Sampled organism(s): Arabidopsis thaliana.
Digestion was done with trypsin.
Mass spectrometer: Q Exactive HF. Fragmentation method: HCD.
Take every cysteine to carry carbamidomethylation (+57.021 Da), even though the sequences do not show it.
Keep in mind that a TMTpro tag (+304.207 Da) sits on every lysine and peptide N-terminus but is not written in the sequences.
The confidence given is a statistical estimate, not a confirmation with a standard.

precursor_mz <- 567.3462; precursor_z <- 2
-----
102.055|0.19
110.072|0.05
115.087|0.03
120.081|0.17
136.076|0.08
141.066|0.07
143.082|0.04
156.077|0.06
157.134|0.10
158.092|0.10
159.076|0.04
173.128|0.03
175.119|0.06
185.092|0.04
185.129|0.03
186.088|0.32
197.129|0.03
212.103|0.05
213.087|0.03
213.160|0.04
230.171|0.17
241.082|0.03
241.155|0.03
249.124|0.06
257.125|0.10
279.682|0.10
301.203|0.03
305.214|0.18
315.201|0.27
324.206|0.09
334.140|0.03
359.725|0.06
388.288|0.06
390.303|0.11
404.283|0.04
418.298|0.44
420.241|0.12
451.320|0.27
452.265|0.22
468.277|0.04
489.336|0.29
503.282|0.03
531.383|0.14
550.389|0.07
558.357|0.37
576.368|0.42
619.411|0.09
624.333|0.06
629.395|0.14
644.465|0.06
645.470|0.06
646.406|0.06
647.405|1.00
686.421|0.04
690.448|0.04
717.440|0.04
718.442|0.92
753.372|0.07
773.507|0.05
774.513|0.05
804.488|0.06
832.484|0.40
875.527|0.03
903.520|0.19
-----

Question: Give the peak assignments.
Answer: b1 at 418.30, b2 at 489.34, b3 at 576.37, b4 at 647.41, b5 at 718.44, b6 at 832.48, b7 at 903.52, y2-H2O at 213.16, b3-H2O at 558.36, b4-H2O at 629.40, a1 at 390.30, a4 at 619.41, a5 at 690.45, a6 at 804.49, a7 at 875.53, internal AA-CO at 115.09, internal AS-H2O at 141.07, internal AA at 143.08, internal AI-CO at 157.13, internal AN-CO at 158.09, internal AS at 159.08, internal AI at 185.13, internal AN at 186.09, internal AAN at 257.13, cleaved tag at 305.21

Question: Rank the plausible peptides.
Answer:
* IASAANAIV (98%)

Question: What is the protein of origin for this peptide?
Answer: Large ribosomal subunit protein uL14x/uL14z/uL14y (RPL23A, P49690), residues 132 to 140 (shared; other genes: 2).

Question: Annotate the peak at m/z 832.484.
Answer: The signal at m/z 832.484 is annotated b6: the first 6 residues (IASAAN), charge 1+.

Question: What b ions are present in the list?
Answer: b1, b2, b3, b4, b5, b6 and b7.

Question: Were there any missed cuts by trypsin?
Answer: There are none.